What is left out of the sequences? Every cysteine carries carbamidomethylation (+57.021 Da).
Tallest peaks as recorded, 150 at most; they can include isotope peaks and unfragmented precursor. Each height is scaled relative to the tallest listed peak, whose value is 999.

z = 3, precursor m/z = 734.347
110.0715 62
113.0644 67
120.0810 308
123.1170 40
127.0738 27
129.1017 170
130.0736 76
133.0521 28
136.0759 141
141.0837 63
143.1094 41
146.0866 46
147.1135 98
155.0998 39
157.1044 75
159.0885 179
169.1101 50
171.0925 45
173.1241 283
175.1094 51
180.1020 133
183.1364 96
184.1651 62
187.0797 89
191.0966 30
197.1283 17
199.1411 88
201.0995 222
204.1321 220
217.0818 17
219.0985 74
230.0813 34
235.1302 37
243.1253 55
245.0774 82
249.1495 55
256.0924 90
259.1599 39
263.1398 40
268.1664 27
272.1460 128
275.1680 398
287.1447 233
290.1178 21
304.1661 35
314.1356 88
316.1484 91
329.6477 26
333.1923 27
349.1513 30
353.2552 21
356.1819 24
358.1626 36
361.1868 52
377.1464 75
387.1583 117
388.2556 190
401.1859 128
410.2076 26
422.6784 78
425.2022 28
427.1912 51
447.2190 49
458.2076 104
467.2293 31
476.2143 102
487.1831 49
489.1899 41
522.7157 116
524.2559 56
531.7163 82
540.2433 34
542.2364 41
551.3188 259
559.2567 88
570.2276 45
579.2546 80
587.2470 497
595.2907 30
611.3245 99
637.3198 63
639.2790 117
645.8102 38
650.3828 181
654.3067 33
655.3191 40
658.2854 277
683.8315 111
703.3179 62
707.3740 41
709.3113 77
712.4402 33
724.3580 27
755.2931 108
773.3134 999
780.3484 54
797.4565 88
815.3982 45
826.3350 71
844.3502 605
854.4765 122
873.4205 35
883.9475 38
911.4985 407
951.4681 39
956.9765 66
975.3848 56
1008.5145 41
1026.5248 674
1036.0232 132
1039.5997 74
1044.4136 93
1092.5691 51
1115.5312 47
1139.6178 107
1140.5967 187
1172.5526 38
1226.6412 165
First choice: [Delta:H(2)C(2)]-IM[Oxidation]NGEADAMSLDGGFVYIAGK [0.90]
Modified residues: an acetaldehyde adduct on the N-terminus and oxidation on M2
Theoretical neutral mass: 2200.0180 Da
Backbone bonds with an ion: 19 of 20
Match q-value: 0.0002
From protein: Serotransferrin (TF, P02787)
Observed mass: 2200.019 Da
Stretches of unproven order: I1-M2
Peak annotations:
Imm-F	120.0810
y1-H2O+	129.1017
Imm-Y	136.0759
y1+	147.1135
y2+	204.1321
int. VY	263.1398
y3+	275.1680
b2+	287.1447
int. AMS	290.1178
int. GFV	304.1661
int. SLD	316.1484
int. GGFV	361.1868
int. DGGF	377.1464
y4+	388.2556
b3+	401.1859
int. FVY	410.2076
b4+	458.2076
int. GFVY	467.2293
y5+	551.3188
a5+	559.2567
b5-NH3+	570.2276
b5+	587.2470
y6+	650.3828
b6+	658.2854
b7-CH4SO+	709.3113
b7+	773.3134
b8-CH4SO+	780.3484
y7+	797.4565
b8-H2O+	826.3350
b8+	844.3502
y8+	854.4765
y9+	911.4985
b9+	975.3848
y10-H2O+	1008.5145
y10+	1026.5248
b10-H2O+	1044.4136
y11+	1139.6178
y12+	1226.6412

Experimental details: The sample originates from Homo sapiens. Enzyme: trypsin. Instrument of acquisition: Orbitrap Exploris 480.